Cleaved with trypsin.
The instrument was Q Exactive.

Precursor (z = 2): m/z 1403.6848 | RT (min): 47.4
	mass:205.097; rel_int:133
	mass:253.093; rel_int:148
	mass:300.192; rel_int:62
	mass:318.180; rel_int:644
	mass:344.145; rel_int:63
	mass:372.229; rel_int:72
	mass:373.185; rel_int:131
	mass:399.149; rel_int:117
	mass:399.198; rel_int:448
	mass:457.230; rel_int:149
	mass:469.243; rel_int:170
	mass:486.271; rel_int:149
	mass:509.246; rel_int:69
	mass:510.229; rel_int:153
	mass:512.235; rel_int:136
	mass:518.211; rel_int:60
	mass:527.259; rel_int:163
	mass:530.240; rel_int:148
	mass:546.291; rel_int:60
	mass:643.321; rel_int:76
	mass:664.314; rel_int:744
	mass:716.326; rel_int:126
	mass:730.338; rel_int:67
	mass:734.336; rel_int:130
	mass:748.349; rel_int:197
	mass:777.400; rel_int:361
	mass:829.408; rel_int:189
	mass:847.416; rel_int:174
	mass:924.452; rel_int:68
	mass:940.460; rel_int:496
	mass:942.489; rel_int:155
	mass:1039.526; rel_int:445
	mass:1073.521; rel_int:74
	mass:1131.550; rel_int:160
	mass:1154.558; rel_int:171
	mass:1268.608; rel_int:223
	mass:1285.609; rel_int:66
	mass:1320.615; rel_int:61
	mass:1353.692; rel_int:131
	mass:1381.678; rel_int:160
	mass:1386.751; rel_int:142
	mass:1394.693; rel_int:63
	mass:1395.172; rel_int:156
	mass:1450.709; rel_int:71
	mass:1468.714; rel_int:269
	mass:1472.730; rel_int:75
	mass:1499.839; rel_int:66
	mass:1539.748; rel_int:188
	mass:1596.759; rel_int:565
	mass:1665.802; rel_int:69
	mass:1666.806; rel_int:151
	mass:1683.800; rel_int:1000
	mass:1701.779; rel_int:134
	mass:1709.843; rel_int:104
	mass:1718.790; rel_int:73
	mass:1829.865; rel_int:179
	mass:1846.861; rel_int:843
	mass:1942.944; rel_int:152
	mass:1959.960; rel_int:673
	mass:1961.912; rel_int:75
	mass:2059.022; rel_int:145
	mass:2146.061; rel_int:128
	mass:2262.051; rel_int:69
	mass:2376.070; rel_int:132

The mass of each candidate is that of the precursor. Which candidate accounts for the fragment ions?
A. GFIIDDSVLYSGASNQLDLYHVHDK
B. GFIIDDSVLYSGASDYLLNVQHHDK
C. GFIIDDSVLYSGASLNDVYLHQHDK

It's C: GFIIDDSVLYSGASLNDVYLHQHDK. Count the b and y ions that match: 17 for A, 18 for B and 23 for C.

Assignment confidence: very strong
Fragment annotation: [(399.198, "y3"), (527.259, "y4"), (664.314, "y5"), (777.400, "y6"), (940.460, "y7"), (1039.526, "y8"), (1154.558, "y9"), (1268.608, "y10"), (1381.678, "y11"), (1468.714, "y12"), (1539.748, "y13"), (1596.759, "y14"), (1683.800, "y15"), (1846.861, "y16"), (1959.960, "y17"), (2059.022, "y18"), (2146.061, "y19"), (1073.521, "y19++"), (205.097, "b2"), (318.180, "b3"), (546.291, "b5"), (748.349, "b7"), (847.416, "b8"), (509.246, "y4-H2O"), (510.229, "y4-NH3"), (1450.709, "y12-H2O"), (1665.802, "y15-H2O"), (1942.944, "y17-NH3"), (730.338, "b7-H2O"), (829.408, "b8-H2O"), (942.489, "b9-H2O"), (1131.550, "b21-H2O++"), (1394.693, "precursor-H2O++"), (1395.172, "precursor-NH3++"), (253.093, "int(HD)"), (300.192, "int(SVL)"), (344.145, "int(IDD)"), (457.230, "int(IIDD)"), (518.211, "int(HQHD)")]